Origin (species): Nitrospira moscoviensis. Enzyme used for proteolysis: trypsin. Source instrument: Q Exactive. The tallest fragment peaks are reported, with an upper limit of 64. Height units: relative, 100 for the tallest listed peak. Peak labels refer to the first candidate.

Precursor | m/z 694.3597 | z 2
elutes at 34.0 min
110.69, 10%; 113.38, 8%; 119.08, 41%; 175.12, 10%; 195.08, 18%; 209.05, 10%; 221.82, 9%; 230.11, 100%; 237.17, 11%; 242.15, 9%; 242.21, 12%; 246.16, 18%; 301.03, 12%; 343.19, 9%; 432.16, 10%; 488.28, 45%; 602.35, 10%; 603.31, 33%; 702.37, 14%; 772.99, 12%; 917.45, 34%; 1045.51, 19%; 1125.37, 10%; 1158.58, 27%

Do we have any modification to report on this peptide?
Yes, as follows: deamidation on N8.

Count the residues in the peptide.
Length: 12 residues.

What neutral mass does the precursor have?
1386.705 Da [(m/z − 1.00728) × 2].

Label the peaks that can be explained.
y1 175.12
b2 230.11
int. QL 242.15
y2 246.16
b3 343.19
y4 488.28
y5 603.31
y6 702.37
y8 917.45
y9 1045.51
y10 1158.58

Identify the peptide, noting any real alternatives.
TQLQSQVN[+0.9840]ELAR, 98%

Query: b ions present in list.
b2 and b3.

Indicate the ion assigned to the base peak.
The m/z 230.11 peak is b2, meaning the first 2 residues (TQ), charge 1+.